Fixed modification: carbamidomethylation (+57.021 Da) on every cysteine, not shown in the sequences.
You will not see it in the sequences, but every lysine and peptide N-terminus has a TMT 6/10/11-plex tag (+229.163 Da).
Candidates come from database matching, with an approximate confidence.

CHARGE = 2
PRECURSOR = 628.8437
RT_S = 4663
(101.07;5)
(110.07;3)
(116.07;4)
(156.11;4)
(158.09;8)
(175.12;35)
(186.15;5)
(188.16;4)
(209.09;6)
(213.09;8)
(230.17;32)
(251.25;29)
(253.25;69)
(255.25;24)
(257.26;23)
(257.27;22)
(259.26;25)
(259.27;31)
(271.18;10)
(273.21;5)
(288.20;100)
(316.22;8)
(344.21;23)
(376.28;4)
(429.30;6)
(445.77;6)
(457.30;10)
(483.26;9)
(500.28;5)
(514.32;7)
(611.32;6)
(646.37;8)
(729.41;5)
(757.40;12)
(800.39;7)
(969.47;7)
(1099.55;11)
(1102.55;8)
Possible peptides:
  NIGDQPDIR 0.99
Modifications: only the fixed ones; Monoisotopic mass: 1255.6724 Da; Explained intensity: 50%; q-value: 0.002; Residues the ladder does not order: D4-Q5, P6-D7
Matched peaks:
- Imm-Q, 101.07
- y1-NH3+, 158.09
- y1+, 175.12
- internal-PD, 213.09
- tag ion, 230.17
- y2-NH3+, 271.18
- y2+, 288.20
- a1+, 316.22
- b1+, 344.21
- a2+, 429.30
- b2+, 457.30
- y4-NH3+, 483.26
- y4+, 500.28
- b3+, 514.32
- y5-NH3+, 611.32
- a5+, 729.41
- b5+, 757.40
- y7+, 800.39

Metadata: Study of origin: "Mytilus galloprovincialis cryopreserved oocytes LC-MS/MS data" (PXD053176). The biological source of the sample is Mytilus galloprovincialis. Sample conditions: material: oocytes; multiplexed conditions: seawater control, DMSO 1.5 M, ethylene glycol 1.5 M, each cryoprotectant with flash freezing or monitored slow freezing; fraction: 2. Cleavage enzyme: trypsin. Instrument for these spectra: LTQ Orbitrap Elite.